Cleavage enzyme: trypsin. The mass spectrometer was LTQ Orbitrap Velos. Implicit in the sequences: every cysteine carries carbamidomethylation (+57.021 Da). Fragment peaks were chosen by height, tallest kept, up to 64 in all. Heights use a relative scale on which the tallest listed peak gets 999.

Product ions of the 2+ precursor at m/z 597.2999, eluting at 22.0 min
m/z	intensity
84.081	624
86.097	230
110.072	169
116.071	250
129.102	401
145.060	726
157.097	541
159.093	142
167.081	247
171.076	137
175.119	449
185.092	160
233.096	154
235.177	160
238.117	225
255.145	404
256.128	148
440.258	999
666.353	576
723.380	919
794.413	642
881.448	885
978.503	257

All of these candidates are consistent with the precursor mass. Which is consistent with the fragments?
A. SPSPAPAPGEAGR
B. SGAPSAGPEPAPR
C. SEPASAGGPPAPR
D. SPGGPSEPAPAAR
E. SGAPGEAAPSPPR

Result: B, SGAPSAGPEPAPR. Ion types: b and y; matched: 2 for A, 8 for B, 2 for C, 2 for D and 4 for E.

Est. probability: 99%
Ion assignments: 175.12 [y1]; 440.26 [y4]; 666.35 [y6]; 723.38 [y7]; 794.41 [y8]; 881.45 [y9]; 978.50 [y10]; 145.06 [b2]; 255.15 [y2-17]; 157.10 [PS-28 internal]; 167.08 [PS-18 internal]; 185.09 [PS internal]; 238.12 [APS-18 internal]; 256.13 [APS internal]